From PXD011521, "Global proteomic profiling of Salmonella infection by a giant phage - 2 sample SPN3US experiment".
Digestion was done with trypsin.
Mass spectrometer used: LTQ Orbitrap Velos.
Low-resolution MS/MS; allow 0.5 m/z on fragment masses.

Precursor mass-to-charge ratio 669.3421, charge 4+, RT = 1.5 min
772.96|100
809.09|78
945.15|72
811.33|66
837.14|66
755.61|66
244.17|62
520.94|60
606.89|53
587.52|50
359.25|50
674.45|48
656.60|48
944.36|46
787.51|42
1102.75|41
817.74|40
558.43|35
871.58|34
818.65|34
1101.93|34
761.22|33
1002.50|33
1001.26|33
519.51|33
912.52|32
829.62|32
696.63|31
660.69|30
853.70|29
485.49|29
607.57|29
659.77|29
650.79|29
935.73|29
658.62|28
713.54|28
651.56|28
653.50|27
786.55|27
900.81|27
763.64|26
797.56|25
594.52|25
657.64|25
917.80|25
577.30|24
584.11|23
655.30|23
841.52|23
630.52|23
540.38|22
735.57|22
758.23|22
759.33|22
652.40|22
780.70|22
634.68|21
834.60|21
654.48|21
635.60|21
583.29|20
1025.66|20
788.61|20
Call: STLKPEGQQALDQLYSQLSN(deam)LDPK
Confidence in the match: strong
Alternatives: nothing close
Formula: C116H188N30O42 | Calculated monoisotopic mass: 2673.3497 Da | Precursor mass error: -3.9 ppm | Intensity explained: 38% | Backbone bonds with an ion: 15 of 23
Peak labels:
* 244.17 = y2
* 359.25 = y3
* 587.52 = y5
* 674.45 = y6
* 787.51 = y7
* 1002.50 = y9
* 853.70 = y15²⁺
* 917.80 = y16²⁺
* 829.62 = y22³⁺
* 656.60 = b6
* 713.54 = b7
* 841.52 = b8
* 485.49 = b9²⁺
* 520.94 = b10²⁺
* 577.30 = b11²⁺
* 755.61 = b14²⁺
* 837.14 = b15²⁺
* 1001.26 = b18²⁺
* 1101.93 = b20²⁺
* 935.73 = b17-H2O²⁺
* 657.64 = b6 13C
* 788.61 = y7 13C